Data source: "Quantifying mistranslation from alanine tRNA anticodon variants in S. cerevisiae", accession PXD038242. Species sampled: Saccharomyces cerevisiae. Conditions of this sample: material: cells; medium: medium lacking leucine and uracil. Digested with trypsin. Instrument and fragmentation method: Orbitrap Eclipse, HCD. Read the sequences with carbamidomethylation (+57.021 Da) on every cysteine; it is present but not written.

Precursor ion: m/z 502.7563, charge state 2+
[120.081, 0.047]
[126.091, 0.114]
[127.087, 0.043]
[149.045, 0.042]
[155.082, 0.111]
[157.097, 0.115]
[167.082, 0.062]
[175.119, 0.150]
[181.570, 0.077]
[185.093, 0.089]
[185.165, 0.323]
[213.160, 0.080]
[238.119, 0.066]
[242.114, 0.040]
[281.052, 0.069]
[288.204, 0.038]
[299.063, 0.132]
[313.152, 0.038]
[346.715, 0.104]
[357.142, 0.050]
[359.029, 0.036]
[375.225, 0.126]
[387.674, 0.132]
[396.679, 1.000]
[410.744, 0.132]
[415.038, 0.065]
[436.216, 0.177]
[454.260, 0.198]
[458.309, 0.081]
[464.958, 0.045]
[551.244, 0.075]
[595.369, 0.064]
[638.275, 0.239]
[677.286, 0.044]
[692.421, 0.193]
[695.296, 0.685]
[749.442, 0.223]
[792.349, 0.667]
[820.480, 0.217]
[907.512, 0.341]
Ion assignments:
175.119 → y1 +R
436.216 → y4 +SSS
551.244 → y5 +D
638.275 → y6 +S
695.296 → y7 +G
792.349 → y8 +P
396.679 → y8^2+
213.160 → b2 +LV
677.286 → y7-H2O
387.674 → y8-H2O^2+
185.165 → a2
127.087 → internal PG-CO
155.082 → internal PG
242.114 → internal PGS
357.142 → internal PGSD
Hits:
#1 LVPGSDSSSR | 99%
Elemental formula: C40H69N13O17
Error: +4.6 ppm
Bonds covered: 6 of 9
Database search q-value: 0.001
Protein: Repressible alkaline phosphatase (PHO8, P11491)
Species: Saccharomyces cerevisiae
Neutral mass: 1003.498 Da
Residues the ladder does not order: L1-V2